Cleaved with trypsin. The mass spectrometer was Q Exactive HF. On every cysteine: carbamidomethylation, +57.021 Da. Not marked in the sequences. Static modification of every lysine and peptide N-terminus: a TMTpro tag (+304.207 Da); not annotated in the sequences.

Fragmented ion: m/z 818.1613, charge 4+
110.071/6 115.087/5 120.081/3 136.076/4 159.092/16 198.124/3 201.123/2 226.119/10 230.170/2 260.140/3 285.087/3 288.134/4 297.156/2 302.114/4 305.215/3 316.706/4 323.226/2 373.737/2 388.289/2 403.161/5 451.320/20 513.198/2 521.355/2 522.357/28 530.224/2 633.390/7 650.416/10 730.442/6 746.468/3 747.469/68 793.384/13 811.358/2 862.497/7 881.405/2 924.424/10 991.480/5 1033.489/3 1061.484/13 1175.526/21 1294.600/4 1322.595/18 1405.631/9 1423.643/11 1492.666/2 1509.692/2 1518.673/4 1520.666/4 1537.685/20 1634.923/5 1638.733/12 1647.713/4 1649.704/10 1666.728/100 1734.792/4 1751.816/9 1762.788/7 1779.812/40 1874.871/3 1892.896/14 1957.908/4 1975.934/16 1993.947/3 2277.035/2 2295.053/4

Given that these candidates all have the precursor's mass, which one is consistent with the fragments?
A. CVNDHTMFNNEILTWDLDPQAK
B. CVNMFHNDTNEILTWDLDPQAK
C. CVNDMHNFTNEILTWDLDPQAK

Answer: C (CVNDMHNFTNEILTWDLDPQAK).

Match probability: 99%
Fragment annotation: 110.071 [imm(H)], 120.081 [imm(F)], 159.092 [imm(W)], 198.124 [internal-PQ-CO], 226.119 [internal-PQ], 260.140 [internal-TW-CO], 288.134 [internal-TW], 297.156 [internal-PQA], 302.114 [internal-WD], 305.215 [tag ion], 403.161 [internal-TWD], 451.320 [y1], 522.357 [y2], 530.224 [internal-WDLD], 633.390 [y3-NH3], 650.416 [y3], 730.442 [y4-NH3], 747.469 [y4], 793.384 [b4], 862.497 [y5], 881.405 [b12-H2O++], 924.424 [b5], 1033.489 [a6], 1061.484 [b6], 1175.526 [b7], 1294.600 [a8], 1322.595 [b8], 1405.631 [b9-H2O], 1423.643 [b9], 1509.692 [a10], 1520.666 [b10-NH3], 1537.685 [b10], 1638.733 [a11], 1649.704 [b11-NH3], 1666.728 [b11], 1751.816 [a12], 1762.788 [b12-NH3], 1779.812 [b12], 1874.871 [b13-H2O], 1892.896 [b13], 1975.934 [b14-H2O], 1993.947 [b14], 2277.035 [b16-H2O], 2295.053 [b16]